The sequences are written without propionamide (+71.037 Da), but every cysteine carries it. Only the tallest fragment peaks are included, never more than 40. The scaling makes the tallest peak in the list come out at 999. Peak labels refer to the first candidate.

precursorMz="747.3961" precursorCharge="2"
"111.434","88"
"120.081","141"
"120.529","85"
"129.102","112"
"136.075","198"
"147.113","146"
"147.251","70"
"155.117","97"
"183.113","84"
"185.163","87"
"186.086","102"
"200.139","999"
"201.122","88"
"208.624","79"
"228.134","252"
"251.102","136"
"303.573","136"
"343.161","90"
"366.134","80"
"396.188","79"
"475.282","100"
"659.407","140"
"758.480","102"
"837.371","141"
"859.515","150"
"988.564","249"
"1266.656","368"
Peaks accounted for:
  129.102 y1-H2O
  136.075 imm. Y
  147.113 y1
  183.113 internal TV-H2O
  200.139 a2
  201.122 internal TV
  228.134 b2
  343.161 b3
  475.282 y4
  659.407 y6
  758.480 y7
  859.515 y8
  988.564 y9
  1266.656 y11
Top candidate: NIDYETVAINLTK (near certain)
Modified residues: none | Elemental formula: C66H108N16O23 | Precursor mass error: +0.2 ppm | Share of listed intensity explained: 70% | Bonds covered: 8 of 12 | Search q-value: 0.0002 | From protein: Maleylacetoacetate isomerase (GSTZ1, A0AAA9TXU3) | Position in protein: 147-159 | Protein's organism: Bos taurus | Stretches of unproven order: N1-I2, A8-I9, N10-T12

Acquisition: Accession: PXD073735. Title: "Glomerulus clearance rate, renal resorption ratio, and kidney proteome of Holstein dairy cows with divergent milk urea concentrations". Derived from Bos taurus. Digested with trypsin. These spectra were measured on Q Exactive HF.